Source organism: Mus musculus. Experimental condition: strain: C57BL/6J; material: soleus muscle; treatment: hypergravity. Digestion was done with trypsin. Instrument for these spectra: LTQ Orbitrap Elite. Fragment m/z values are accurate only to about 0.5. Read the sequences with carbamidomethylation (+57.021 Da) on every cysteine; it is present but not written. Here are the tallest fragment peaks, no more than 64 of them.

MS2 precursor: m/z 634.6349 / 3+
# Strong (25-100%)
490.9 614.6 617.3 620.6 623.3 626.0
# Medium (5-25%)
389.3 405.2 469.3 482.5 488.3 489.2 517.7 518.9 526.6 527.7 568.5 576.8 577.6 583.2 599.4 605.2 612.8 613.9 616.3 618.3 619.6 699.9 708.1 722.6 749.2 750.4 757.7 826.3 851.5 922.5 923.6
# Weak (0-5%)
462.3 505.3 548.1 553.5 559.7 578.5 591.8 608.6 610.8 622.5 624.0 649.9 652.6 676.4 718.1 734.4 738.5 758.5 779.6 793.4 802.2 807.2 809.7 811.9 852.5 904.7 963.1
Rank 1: HAHGDQYK[Carbamyl]ATDFVVDR
How sure: 75%
Not ruled out: [Carbamyl]-HAHGDQYKATDFVVDR - 15%
Localization is not certain.
Source protein: Isocitrate dehydrogenase [NADP], mitochondrial (Idh2, P54071); Organism: Mus musculus
Peak assignments (top candidate): 389.3 y3, 488.3 y4, 490.9 b8(2+), 526.6 b9(2+), 708.1 b12(2+), 750.4 y6, 757.7 b13(2+), 851.5 y7, 852.5 y7 isotope, 922.5 y8, 923.6 y8 isotope